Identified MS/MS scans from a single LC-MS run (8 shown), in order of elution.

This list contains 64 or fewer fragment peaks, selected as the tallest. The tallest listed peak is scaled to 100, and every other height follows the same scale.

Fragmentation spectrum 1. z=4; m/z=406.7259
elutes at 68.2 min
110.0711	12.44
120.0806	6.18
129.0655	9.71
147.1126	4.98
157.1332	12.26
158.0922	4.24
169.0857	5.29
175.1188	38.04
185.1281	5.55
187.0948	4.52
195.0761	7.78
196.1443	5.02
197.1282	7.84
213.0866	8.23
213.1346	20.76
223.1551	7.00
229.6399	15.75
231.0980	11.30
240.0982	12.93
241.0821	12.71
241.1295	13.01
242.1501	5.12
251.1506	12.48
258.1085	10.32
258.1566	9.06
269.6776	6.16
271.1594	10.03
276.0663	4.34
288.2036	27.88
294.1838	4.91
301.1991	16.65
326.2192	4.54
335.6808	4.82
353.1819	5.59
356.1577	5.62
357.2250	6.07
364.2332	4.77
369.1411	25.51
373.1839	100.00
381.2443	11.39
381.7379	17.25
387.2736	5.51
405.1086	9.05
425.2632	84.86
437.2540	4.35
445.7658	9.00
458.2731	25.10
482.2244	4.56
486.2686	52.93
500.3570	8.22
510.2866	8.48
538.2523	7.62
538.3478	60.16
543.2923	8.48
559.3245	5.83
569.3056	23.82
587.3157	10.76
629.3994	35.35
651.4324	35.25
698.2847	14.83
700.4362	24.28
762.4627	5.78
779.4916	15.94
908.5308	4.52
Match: TRDLTEEQLIHLR [secure]
PTMs: none; Order not fixed by the main ion series: T1-R2
Peak assignments:
110.0711	12.44 "imm(H)"
120.0806	6.18 "none"
129.0655	9.71 "none"
147.1126	4.98 "none"
157.1332	12.26 "none"
158.0922	4.24 "y1-NH3"
169.0857	5.29 "none"
175.1188	38.04 "y1"
185.1281	5.55 "none"
187.0948	4.52 "b3++"
195.0761	7.78 "none"
196.1443	5.02 "none"
197.1282	7.84 "none"
213.0866	8.23 "int(TE-H2O)"
213.1346	20.76 "y3++"
223.1551	7.00 "int(IH-CO)"
229.6399	15.75 "none"
231.0980	11.30 "int(TE)"
240.0982	12.93 "int(EQ-H2O)"
241.0821	12.71 "none"
241.1295	13.01 "b2-NH3"
242.1501	5.12 "int(QL)"
251.1506	12.48 "int(IH)"
258.1085	10.32 "int(EQ)"
258.1566	9.06 "b2"
269.6776	6.16 "y4++"
271.1594	10.03 "none"
276.0663	4.34 "none"
288.2036	27.88 "y2"
294.1838	4.91 "none"
301.1991	16.65 "none"
326.2192	4.54 "y5++"
335.6808	4.82 "none"
353.1819	5.59 "none"
356.1577	5.62 "b3-NH3"
357.2250	6.07 "none"
364.2332	4.77 "int(LIH)"
369.1411	25.51 "none"
373.1839	100.00 "b3"
381.2443	11.39 "none"
381.7379	17.25 "y6-NH3++"
387.2736	5.51 "none"
405.1086	9.05 "none"
425.2632	84.86 "y3"
437.2540	4.35 "none"
445.7658	9.00 "y7-H2O++"
458.2731	25.10 "a4"
482.2244	4.56 "none"
486.2686	52.93 "b4"
500.3570	8.22 "none"
510.2866	8.48 "y8-H2O++"
538.2523	7.62 "none"
538.3478	60.16 "y4"
543.2923	8.48 "none"
559.3245	5.83 "a5"
569.3056	23.82 "b5-H2O"
587.3157	10.76 "b5"
629.3994	35.35 "none"
651.4324	35.25 "y5"
698.2847	14.83 "none"
700.4362	24.28 "none"
762.4627	5.78 "y6-NH3"
779.4916	15.94 "y6"
908.5308	4.52 "y7"
Probable co-eluting peptide: LAELLVR [z=2] - 185.1281 is b2, 387.2736 is y3, 500.3570 is y4, 629.3994 is y5, 700.4362 is y6

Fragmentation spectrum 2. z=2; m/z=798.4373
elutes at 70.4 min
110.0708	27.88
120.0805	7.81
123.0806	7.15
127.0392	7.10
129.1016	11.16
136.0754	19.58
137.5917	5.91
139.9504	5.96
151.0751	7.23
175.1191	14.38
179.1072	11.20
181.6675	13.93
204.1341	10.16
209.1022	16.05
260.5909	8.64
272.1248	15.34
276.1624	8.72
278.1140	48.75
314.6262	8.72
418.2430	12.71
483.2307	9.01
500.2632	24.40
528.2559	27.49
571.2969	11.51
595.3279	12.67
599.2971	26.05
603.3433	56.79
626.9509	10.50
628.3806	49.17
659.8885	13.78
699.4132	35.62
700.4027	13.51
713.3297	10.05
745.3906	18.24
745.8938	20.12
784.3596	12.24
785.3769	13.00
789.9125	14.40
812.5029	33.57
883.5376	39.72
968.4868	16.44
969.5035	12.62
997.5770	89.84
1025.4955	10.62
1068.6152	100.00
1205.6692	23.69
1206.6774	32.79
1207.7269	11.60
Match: YNIHANALAPIAATR [secure]
PTMs: none; Order not fixed by the main ion series: Y1-N2, P10-I11
Peak assignments:
110.0708	27.88 "imm(H)"
120.0805	7.81 "none"
123.0806	7.15 "none"
127.0392	7.10 "none"
129.1016	11.16 "none"
136.0754	19.58 "imm(Y)"
137.5917	5.91 "none"
139.9504	5.96 "none"
151.0751	7.23 "none"
175.1191	14.38 "y1"
179.1072	11.20 "none"
181.6675	13.93 "none"
204.1341	10.16 "none"
209.1022	16.05 "int(HA)"
260.5909	8.64 "none"
272.1248	15.34 "none"
276.1624	8.72 "y2"
278.1140	48.75 "b2"
314.6262	8.72 "none"
418.2430	12.71 "y4"
483.2307	9.01 "none"
500.2632	24.40 "a4"
528.2559	27.49 "b4"
571.2969	11.51 "a5"
595.3279	12.67 "none"
599.2971	26.05 "b5"
603.3433	56.79 "y12++"
626.9509	10.50 "none"
628.3806	49.17 "y6"
659.8885	13.78 "y13++"
699.4132	35.62 "y7"
700.4027	13.51 "none"
713.3297	10.05 "b6"
745.3906	18.24 "none"
745.8938	20.12 "none"
784.3596	12.24 "b7"
785.3769	13.00 "none"
789.9125	14.40 "precursor-NH3++"
812.5029	33.57 "y8"
883.5376	39.72 "y9"
968.4868	16.44 "b9"
969.5035	12.62 "none"
997.5770	89.84 "y10"
1025.4955	10.62 "none"
1068.6152	100.00 "y11"
1205.6692	23.69 "y12"
1206.6774	32.79 "y12 M+1"
1207.7269	11.60 "none"

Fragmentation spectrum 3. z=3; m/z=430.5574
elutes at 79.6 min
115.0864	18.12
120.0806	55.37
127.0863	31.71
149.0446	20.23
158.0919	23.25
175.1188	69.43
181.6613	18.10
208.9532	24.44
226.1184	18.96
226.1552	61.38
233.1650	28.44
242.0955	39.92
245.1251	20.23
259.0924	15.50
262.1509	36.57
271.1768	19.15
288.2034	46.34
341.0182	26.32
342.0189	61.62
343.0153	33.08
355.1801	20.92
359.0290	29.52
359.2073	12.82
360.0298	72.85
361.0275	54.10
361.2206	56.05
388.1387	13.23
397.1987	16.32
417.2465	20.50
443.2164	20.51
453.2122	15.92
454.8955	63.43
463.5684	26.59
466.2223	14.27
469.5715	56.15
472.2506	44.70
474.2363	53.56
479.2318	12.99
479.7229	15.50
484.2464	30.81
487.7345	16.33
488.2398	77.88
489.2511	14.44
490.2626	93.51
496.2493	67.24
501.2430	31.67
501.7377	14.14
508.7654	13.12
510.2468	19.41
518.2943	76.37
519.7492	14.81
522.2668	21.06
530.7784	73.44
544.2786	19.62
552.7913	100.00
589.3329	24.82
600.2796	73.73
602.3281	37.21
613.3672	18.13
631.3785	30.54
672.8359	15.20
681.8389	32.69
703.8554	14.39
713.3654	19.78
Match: ASEEEILTEIR [probable]
PTMs: none; Order not fixed by the main ion series: A1-I6
Peak assignments:
115.0864	18.12 "none"
120.0806	55.37 "none"
127.0863	31.71 "none"
149.0446	20.23 "none"
158.0919	23.25 "y1-NH3"
175.1188	69.43 "y1"
181.6613	18.10 "none"
208.9532	24.44 "none"
226.1184	18.96 "none"
226.1552	61.38 "none"
233.1650	28.44 "none"
242.0955	39.92 "none"
245.1251	20.23 "none"
259.0924	15.50 "none"
262.1509	36.57 "none"
271.1768	19.15 "y2-NH3"
288.2034	46.34 "y2"
341.0182	26.32 "none"
342.0189	61.62 "none"
343.0153	33.08 "none"
355.1801	20.92 "none"
359.0290	29.52 "none"
359.2073	12.82 "none"
360.0298	72.85 "none"
361.0275	54.10 "none"
361.2206	56.05 "none"
388.1387	13.23 "none"
397.1987	16.32 "none"
417.2465	20.50 "y3"
443.2164	20.51 "none"
453.2122	15.92 "none"
454.8955	63.43 "none"
463.5684	26.59 "none"
466.2223	14.27 "none"
469.5715	56.15 "none"
472.2506	44.70 "none"
474.2363	53.56 "none"
479.2318	12.99 "none"
479.7229	15.50 "none"
484.2464	30.81 "none"
487.7345	16.33 "none"
488.2398	77.88 "none"
489.2511	14.44 "none"
490.2626	93.51 "none"
496.2493	67.24 "none"
501.2430	31.67 "none"
501.7377	14.14 "none"
508.7654	13.12 "none"
510.2468	19.41 "none"
518.2943	76.37 "y4"
519.7492	14.81 "none"
522.2668	21.06 "none"
530.7784	73.44 "none"
544.2786	19.62 "none"
552.7913	100.00 "none"
589.3329	24.82 "none"
600.2796	73.73 "none"
602.3281	37.21 "none"
613.3672	18.13 "y5-H2O"
631.3785	30.54 "y5"
672.8359	15.20 "none"
681.8389	32.69 "none"
703.8554	14.39 "none"
713.3654	19.78 "none"

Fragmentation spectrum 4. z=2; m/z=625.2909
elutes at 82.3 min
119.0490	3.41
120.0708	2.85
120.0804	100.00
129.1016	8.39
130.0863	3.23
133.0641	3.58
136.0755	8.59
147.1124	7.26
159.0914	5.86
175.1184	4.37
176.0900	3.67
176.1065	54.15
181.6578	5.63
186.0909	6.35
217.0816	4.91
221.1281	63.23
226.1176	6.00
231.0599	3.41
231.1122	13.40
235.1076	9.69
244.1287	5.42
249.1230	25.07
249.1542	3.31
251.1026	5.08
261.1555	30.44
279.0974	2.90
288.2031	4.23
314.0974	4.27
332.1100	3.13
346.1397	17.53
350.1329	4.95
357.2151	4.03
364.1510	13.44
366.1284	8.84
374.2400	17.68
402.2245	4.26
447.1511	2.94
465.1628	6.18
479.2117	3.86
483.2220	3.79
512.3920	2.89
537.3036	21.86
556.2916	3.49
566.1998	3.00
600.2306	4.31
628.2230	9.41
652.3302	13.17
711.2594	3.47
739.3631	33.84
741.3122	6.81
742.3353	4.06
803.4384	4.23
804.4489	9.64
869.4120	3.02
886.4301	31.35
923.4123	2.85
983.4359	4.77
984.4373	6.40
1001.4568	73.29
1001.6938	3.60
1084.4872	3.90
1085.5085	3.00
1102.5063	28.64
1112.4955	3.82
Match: FTDFSDYLNK [secure]
PTMs: none; Order not fixed by the main ion series: none
Peak assignments:
119.0490	3.41 "none"
120.0708	2.85 "none"
120.0804	100.00 "imm(F)"
129.1016	8.39 "y1-H2O"
130.0863	3.23 "y1-NH3"
133.0641	3.58 "none"
136.0755	8.59 "imm(Y)"
147.1124	7.26 "y1"
159.0914	5.86 "none"
175.1184	4.37 "none"
176.0900	3.67 "none"
176.1065	54.15 "none"
181.6578	5.63 "none"
186.0909	6.35 "none"
217.0816	4.91 "int(TD)"
221.1281	63.23 "a2"
226.1176	6.00 "none"
231.0599	3.41 "none"
231.1122	13.40 "b2-H2O"
235.1076	9.69 "int(FS)"
244.1287	5.42 "y2-NH3"
249.1230	25.07 "b2"
249.1542	3.31 "none"
251.1026	5.08 "int(DY-CO)"
261.1555	30.44 "y2"
279.0974	2.90 "int(DY)"
288.2031	4.23 "none"
314.0974	4.27 "none"
332.1100	3.13 "none"
346.1397	17.53 "b3-H2O"
350.1329	4.95 "int(DFS)"
357.2151	4.03 "y3-NH3"
364.1510	13.44 "b3"
366.1284	8.84 "int(SDY)"
374.2400	17.68 "y3"
402.2245	4.26 "none"
447.1511	2.94 "none"
465.1628	6.18 "int(DFSD)"
479.2117	3.86 "int(SDYL)"
483.2220	3.79 "none"
512.3920	2.89 "none"
537.3036	21.86 "y4"
556.2916	3.49 "none"
566.1998	3.00 "none"
600.2306	4.31 "none"
628.2230	9.41 "none"
652.3302	13.17 "y5"
711.2594	3.47 "none"
739.3631	33.84 "y6"
741.3122	6.81 "none"
742.3353	4.06 "none"
803.4384	4.23 "none"
804.4489	9.64 "none"
869.4120	3.02 "y7-NH3"
886.4301	31.35 "y7"
923.4123	2.85 "none"
983.4359	4.77 "none"
984.4373	6.40 "y8-NH3"
1001.4568	73.29 "y8"
1001.6938	3.60 "none"
1084.4872	3.90 "y9-H2O"
1085.5085	3.00 "none"
1102.5063	28.64 "y9"
1112.4955	3.82 "none"

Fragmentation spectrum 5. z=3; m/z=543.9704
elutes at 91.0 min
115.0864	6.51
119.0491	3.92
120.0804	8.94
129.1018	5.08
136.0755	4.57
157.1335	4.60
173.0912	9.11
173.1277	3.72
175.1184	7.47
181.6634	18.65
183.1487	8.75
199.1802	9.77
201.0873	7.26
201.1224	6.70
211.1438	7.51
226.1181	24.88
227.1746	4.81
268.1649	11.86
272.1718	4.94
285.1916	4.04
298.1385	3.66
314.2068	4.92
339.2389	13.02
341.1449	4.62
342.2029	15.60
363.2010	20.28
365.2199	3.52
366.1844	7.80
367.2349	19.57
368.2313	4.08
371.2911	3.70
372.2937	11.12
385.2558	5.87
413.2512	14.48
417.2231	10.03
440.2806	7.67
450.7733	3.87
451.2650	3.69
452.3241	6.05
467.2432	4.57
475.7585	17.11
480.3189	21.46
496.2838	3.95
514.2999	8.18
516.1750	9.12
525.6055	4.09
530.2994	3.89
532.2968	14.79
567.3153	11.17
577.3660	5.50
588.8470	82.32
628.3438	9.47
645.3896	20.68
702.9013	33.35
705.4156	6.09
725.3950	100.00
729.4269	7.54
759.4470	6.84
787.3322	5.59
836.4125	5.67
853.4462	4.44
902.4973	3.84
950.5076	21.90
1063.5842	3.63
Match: AEPLGVLPQPNELPR [secure]
PTMs: none; Order not fixed by the main ion series: A1-E2, L4-V6
Peak assignments:
115.0864	6.51 "none"
119.0491	3.92 "none"
120.0804	8.94 "none"
129.1018	5.08 "none"
136.0755	4.57 "none"
157.1335	4.60 "none"
173.0912	9.11 "a2"
173.1277	3.72 "none"
175.1184	7.47 "y1"
181.6634	18.65 "none"
183.1487	8.75 "none"
199.1802	9.77 "none"
201.0873	7.26 "b2"
201.1224	6.70 "none"
211.1438	7.51 "none"
226.1181	24.88 "none"
227.1746	4.81 "none"
268.1649	11.86 "int(PLG)"
272.1718	4.94 "y2"
285.1916	4.04 "none"
298.1385	3.66 "b3"
314.2068	4.92 "none"
339.2389	13.02 "none"
341.1449	4.62 "int(PNE)"
342.2029	15.60 "none"
363.2010	20.28 "y6++"
365.2199	3.52 "none"
366.1844	7.80 "none"
367.2349	19.57 "int(PLGV)"
368.2313	4.08 "y3-NH3"
371.2911	3.70 "none"
372.2937	11.12 "none"
385.2558	5.87 "y3"
413.2512	14.48 "none"
417.2231	10.03 "none"
440.2806	7.67 "none"
450.7733	3.87 "none"
451.2650	3.69 "none"
452.3241	6.05 "none"
467.2432	4.57 "y8-NH3++"
475.7585	17.11 "y8++"
480.3189	21.46 "int(PLGVL)"
496.2838	3.95 "y4-H2O"
514.2999	8.18 "y4"
516.1750	9.12 "none"
525.6055	4.09 "none"
530.2994	3.89 "none"
532.2968	14.79 "y9++"
567.3153	11.17 "b6"
577.3660	5.50 "none"
588.8470	82.32 "none"
628.3438	9.47 "y5"
645.3896	20.68 "none"
702.9013	33.35 "none"
705.4156	6.09 "none"
725.3950	100.00 "y6"
729.4269	7.54 "none"
759.4470	6.84 "b8-H2O"
787.3322	5.59 "none"
836.4125	5.67 "none"
853.4462	4.44 "y7"
902.4973	3.84 "none"
950.5076	21.90 "y8"
1063.5842	3.63 "y9"

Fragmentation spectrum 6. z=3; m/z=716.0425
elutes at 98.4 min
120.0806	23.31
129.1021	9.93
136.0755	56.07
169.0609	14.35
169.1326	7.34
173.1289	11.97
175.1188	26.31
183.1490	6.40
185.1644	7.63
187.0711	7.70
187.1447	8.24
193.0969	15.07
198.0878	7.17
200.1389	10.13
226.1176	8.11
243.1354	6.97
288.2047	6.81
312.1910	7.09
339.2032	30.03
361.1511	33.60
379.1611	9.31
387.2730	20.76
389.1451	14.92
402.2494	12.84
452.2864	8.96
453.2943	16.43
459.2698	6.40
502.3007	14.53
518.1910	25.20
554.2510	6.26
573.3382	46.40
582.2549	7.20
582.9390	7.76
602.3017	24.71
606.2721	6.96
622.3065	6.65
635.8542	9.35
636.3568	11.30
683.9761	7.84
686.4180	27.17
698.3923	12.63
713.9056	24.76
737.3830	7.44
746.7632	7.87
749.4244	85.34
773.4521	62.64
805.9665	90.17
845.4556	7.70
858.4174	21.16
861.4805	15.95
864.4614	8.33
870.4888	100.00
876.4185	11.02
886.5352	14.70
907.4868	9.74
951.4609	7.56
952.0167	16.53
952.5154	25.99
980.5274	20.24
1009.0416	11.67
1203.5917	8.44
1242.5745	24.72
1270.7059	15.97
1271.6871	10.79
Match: EGGYELARPGTEISIADVLR [secure]
PTMs: none; Order not fixed by the main ion series: P9-E12
Peak assignments:
120.0806	23.31 "none"
129.1021	9.93 "none"
136.0755	56.07 "imm(Y)"
169.0609	14.35 "b2-H2O"
169.1326	7.34 "none"
173.1289	11.97 "none"
175.1188	26.31 "y1"
183.1490	6.40 "none"
185.1644	7.63 "none"
187.0711	7.70 "b2"
187.1447	8.24 "none"
193.0969	15.07 "none"
198.0878	7.17 "none"
200.1389	10.13 "none"
226.1176	8.11 "none"
243.1354	6.97 "y4-NH3++"
288.2047	6.81 "y2"
312.1910	7.09 "none"
339.2032	30.03 "none"
361.1511	33.60 "none"
379.1611	9.31 "none"
387.2730	20.76 "y3"
389.1451	14.92 "b4-H2O"
402.2494	12.84 "none"
452.2864	8.96 "none"
453.2943	16.43 "none"
459.2698	6.40 "none"
502.3007	14.53 "y4"
518.1910	25.20 "b5-H2O"
554.2510	6.26 "none"
573.3382	46.40 "y5"
582.2549	7.20 "none"
582.9390	7.76 "none"
602.3017	24.71 "none"
606.2721	6.96 "none"
622.3065	6.65 "none"
635.8542	9.35 "y12++"
636.3568	11.30 "y12++ M+1"
683.9761	7.84 "none"
686.4180	27.17 "y6"
698.3923	12.63 "none"
713.9056	24.76 "y13++"
737.3830	7.44 "none"
746.7632	7.87 "none"
749.4244	85.34 "y14++"
773.4521	62.64 "y7"
805.9665	90.17 "y15++"
845.4556	7.70 "none"
858.4174	21.16 "b8-H2O"
861.4805	15.95 "y16-H2O++"
864.4614	8.33 "none"
870.4888	100.00 "y16++"
876.4185	11.02 "b8"
886.5352	14.70 "y8"
907.4868	9.74 "none"
951.4609	7.56 "none"
952.0167	16.53 "y17++"
952.5154	25.99 "y17++ M+1"
980.5274	20.24 "y18++"
1009.0416	11.67 "y19++"
1203.5917	8.44 "none"
1242.5745	24.72 "b12-H2O"
1270.7059	15.97 "y12"
1271.6871	10.79 "none"

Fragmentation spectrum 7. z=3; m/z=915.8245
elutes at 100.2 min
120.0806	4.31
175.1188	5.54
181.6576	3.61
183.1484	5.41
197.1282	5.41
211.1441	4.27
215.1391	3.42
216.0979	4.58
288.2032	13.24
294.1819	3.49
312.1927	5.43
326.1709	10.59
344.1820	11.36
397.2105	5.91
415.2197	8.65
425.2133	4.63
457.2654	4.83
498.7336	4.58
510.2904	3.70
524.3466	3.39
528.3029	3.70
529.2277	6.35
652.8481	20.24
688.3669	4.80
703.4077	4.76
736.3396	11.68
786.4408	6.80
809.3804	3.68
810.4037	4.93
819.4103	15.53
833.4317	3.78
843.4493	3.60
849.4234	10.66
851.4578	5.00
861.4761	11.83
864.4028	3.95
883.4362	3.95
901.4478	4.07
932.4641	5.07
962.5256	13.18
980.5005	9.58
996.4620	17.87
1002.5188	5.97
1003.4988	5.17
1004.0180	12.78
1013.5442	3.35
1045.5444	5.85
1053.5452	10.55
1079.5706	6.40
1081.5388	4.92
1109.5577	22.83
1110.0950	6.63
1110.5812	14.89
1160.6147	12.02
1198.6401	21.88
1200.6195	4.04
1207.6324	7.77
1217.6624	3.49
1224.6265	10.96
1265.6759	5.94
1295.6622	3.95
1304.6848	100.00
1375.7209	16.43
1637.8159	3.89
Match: TNPLTLVIQTSNHQPVTDAQIADIR [secure]
PTMs: none; Order not fixed by the main ion series: T1-N2, P3-L4, I8-Q9, T10-Q14, P15-V16, T17-D18, A19-Q20, I21-D23
Peak assignments:
120.0806	4.31 "none"
175.1188	5.54 "y1"
181.6576	3.61 "none"
183.1484	5.41 "none"
197.1282	5.41 "none"
211.1441	4.27 "none"
215.1391	3.42 "none"
216.0979	4.58 "b2"
288.2032	13.24 "y2"
294.1819	3.49 "y5++"
312.1927	5.43 "int(PLT)"
326.1709	10.59 "none"
344.1820	11.36 "none"
397.2105	5.91 "none"
415.2197	8.65 "none"
425.2133	4.63 "none"
457.2654	4.83 "none"
498.7336	4.58 "none"
510.2904	3.70 "none"
524.3466	3.39 "int(PLTLV)"
528.3029	3.70 "none"
529.2277	6.35 "none"
652.8481	20.24 "none"
688.3669	4.80 "none"
703.4077	4.76 "none"
736.3396	11.68 "none"
786.4408	6.80 "y7"
809.3804	3.68 "none"
810.4037	4.93 "none"
819.4103	15.53 "none"
833.4317	3.78 "none"
843.4493	3.60 "none"
849.4234	10.66 "none"
851.4578	5.00 "none"
861.4761	11.83 "none"
864.4028	3.95 "none"
883.4362	3.95 "y16++"
901.4478	4.07 "none"
932.4641	5.07 "none"
962.5256	13.18 "none"
980.5005	9.58 "b18++"
996.4620	17.87 "none"
1002.5188	5.97 "y9"
1003.4988	5.17 "none"
1004.0180	12.78 "y18++"
1013.5442	3.35 "none"
1045.5444	5.85 "none"
1053.5452	10.55 "y19++"
1079.5706	6.40 "none"
1081.5388	4.92 "none"
1109.5577	22.83 "none"
1110.0950	6.63 "y20++"
1110.5812	14.89 "none"
1160.6147	12.02 "y21++"
1198.6401	21.88 "y11"
1200.6195	4.04 "none"
1207.6324	7.77 "none"
1217.6624	3.49 "none"
1224.6265	10.96 "none"
1265.6759	5.94 "y23++"
1295.6622	3.95 "none"
1304.6848	100.00 "none"
1375.7209	16.43 "none"
1637.8159	3.89 "none"
Probable co-eluting peptide: LTEIAPGAVETEFSLVR [z=2] - 215.1391 is b2, 344.1820 is b3, 457.2654 is b4, 528.3029 is b5, 851.4578 is y7, 1079.5706 is y9, 1207.6324 is y11, 1304.6848 is y12, 1375.7209 is y13

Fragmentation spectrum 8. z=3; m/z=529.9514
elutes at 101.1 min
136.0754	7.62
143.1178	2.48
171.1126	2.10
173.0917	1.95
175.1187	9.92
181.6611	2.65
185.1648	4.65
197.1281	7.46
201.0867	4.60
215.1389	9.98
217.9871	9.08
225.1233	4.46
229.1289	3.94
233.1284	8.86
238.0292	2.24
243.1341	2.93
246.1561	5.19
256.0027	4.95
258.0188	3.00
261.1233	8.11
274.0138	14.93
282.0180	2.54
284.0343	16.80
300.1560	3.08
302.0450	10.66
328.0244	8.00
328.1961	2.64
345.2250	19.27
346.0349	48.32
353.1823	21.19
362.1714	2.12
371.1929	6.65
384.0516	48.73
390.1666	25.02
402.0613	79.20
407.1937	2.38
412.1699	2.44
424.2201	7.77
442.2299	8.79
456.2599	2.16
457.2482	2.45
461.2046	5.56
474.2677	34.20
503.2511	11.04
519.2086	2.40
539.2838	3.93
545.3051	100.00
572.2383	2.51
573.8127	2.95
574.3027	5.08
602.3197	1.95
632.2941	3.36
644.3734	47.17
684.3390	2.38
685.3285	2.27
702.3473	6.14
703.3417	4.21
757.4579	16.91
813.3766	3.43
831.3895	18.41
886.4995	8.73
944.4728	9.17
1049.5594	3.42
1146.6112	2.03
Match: ELQAPYELVAEVAR [secure]
PTMs: none; Order not fixed by the main ion series: E1-L2
Peak assignments:
136.0754	7.62 "imm(Y)"
143.1178	2.48 "int(VA-CO)"
171.1126	2.10 "int(VA)"
173.0917	1.95 "int(AE-CO)"
175.1187	9.92 "y1"
181.6611	2.65 "none"
185.1648	4.65 "none"
197.1281	7.46 "none"
201.0867	4.60 "int(AE)"
215.1389	9.98 "a2"
217.9871	9.08 "none"
225.1233	4.46 "b2-H2O"
229.1289	3.94 "y2-NH3"
233.1284	8.86 "int(PY-CO)"
238.0292	2.24 "none"
243.1341	2.93 "b2"
246.1561	5.19 "y2"
256.0027	4.95 "none"
258.0188	3.00 "none"
261.1233	8.11 "int(PY)"
274.0138	14.93 "none"
282.0180	2.54 "none"
284.0343	16.80 "none"
300.1560	3.08 "int(VAE)"
302.0450	10.66 "none"
328.0244	8.00 "none"
328.1961	2.64 "y3-NH3"
345.2250	19.27 "y3"
346.0349	48.32 "none"
353.1823	21.19 "b3-H2O"
362.1714	2.12 "none"
371.1929	6.65 "b3"
384.0516	48.73 "none"
390.1666	25.02 "int(PYE)"
402.0613	79.20 "none"
407.1937	2.38 "none"
412.1699	2.44 "none"
424.2201	7.77 "b4-H2O"
442.2299	8.79 "b4"
456.2599	2.16 "y4-H2O"
457.2482	2.45 "none"
461.2046	5.56 "int(APYE)"
474.2677	34.20 "y4"
503.2511	11.04 "int(PYEL)"
519.2086	2.40 "none"
539.2838	3.93 "b5"
545.3051	100.00 "y5"
572.2383	2.51 "none"
573.8127	2.95 "y10++"
574.3027	5.08 "none"
602.3197	1.95 "int(PYELV)"
632.2941	3.36 "none"
644.3734	47.17 "y6"
684.3390	2.38 "b6-H2O"
685.3285	2.27 "none"
702.3473	6.14 "b6"
703.3417	4.21 "none"
757.4579	16.91 "y7"
813.3766	3.43 "b7-H2O"
831.3895	18.41 "b7"
886.4995	8.73 "y8"
944.4728	9.17 "b8"
1049.5594	3.42 "y9"
1146.6112	2.03 "y10"

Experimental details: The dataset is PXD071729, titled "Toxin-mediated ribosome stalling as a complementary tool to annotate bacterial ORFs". This sample is of Mycobacterium tuberculosis H37Rv origin. Enzyme: trypsin. The instrument was Orbitrap Eclipse.